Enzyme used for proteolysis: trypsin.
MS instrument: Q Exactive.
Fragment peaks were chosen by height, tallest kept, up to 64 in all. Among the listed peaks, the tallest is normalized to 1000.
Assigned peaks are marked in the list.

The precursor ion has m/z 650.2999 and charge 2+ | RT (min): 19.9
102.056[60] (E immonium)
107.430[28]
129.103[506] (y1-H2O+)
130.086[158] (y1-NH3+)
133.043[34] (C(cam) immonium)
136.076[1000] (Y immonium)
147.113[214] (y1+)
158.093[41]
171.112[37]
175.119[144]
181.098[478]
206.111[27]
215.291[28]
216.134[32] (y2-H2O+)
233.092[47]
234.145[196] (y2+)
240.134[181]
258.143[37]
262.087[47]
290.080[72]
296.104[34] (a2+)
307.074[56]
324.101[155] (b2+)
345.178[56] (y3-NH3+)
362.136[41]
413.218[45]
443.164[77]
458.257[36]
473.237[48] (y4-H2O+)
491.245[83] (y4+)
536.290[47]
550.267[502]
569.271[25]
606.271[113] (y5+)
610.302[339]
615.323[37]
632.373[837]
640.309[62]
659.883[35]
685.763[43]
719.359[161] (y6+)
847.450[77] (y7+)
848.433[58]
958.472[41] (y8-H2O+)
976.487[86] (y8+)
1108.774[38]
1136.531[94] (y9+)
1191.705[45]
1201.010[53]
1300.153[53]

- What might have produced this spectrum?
  YC[Carbamidomethyl]EKLDEQSK (0.99)